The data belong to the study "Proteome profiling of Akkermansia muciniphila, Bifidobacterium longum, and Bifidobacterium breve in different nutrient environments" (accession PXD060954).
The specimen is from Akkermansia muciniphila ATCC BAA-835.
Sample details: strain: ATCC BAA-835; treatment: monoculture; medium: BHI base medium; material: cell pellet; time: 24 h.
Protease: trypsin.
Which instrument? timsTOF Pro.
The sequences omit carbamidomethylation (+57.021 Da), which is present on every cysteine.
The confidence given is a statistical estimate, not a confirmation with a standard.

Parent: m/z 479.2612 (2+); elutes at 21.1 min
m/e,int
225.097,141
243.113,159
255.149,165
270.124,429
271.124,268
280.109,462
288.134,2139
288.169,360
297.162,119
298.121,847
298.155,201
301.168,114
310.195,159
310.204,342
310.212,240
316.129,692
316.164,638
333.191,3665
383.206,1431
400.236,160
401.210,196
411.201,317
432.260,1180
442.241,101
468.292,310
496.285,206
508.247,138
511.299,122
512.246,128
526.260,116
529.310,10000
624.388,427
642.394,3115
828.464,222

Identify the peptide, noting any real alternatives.
EWLPVWK
Confidence: 0.99
Not ruled out: n/a

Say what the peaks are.
529.31  y4
333.19  y2
642.39  y5
288.13  a2
383.21  int(PVW)
432.26  y3
298.12  b2-H2O
316.13  b2
316.16  y2-NH3
411.20  b3-H2O
310.21  int(LPV)
828.46  y6
401.21  a3
508.25  b4-H2O
511.30  y4-H2O
526.26  b4

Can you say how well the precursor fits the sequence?
Using the theoretical m/z of 479.2633, one obtains an error of -4.3 ppm.

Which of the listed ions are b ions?
b2 and b4.

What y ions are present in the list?
y2, y3, y4, y5 and y6.

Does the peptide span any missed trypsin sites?
No.